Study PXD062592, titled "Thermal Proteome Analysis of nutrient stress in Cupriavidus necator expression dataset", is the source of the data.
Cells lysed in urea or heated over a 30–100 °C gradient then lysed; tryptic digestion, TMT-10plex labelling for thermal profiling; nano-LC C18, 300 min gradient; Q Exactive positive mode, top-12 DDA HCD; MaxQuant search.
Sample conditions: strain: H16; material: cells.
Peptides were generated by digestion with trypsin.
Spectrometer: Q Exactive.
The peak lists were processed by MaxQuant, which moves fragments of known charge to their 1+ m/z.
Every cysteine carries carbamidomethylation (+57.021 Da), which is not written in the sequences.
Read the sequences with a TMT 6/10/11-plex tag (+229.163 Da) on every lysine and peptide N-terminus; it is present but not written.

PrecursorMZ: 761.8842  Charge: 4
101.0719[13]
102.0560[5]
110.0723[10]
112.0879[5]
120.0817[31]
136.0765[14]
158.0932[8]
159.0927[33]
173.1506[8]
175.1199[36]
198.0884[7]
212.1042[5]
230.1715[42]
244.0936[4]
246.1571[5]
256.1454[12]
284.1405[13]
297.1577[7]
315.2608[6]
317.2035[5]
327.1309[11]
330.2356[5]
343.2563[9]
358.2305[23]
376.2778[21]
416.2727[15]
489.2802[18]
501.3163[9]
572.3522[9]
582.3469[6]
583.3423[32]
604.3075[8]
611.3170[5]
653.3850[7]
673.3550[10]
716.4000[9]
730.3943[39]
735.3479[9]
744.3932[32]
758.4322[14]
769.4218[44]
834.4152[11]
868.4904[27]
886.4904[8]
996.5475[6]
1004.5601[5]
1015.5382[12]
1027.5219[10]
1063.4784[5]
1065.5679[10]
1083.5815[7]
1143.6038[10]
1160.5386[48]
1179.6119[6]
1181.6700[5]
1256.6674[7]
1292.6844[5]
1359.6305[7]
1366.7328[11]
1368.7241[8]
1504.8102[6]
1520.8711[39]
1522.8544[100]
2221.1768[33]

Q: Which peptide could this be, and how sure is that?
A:
#1 QPQWVQSVGDAFLAQPNDVMDSVQR, probability 0.99

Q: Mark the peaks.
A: 1160.54 (y10); 769.42 (b4); 230.17 (cleaved tag); 175.12 (y1); 159.09 (W immonium); 583.34 (b3); 120.08 (F immonium); 868.49 (b5); 358.23 (b1); 489.28 (y4); 101.07 (Q immonium); 327.13 (internal PND); 834.42 (y7); 1065.57 (b7-H2O); 735.35 (y6); 158.09 (y1-NH3); 604.31 (y5); 1359.63 (y12); 297.16 (internal AQP); 1083.58 (b7); 996.55 (b6); 112.09 (R-NH3 immonium); 330.24 (a1); 1063.48 (y9); 244.09 (internal GDA)

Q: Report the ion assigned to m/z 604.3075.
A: Peak at m/z 604.3075, assigned y5: the last 5 residues (DSVQR), charge 1+.

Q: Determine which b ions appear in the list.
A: b1, b3, b4, b5, b6 and b7.

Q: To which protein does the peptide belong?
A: DUF3300 domain-containing protein (H16_B2076, Q0JZG6), residues 109 to 133.

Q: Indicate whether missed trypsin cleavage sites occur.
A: Zero missed sites.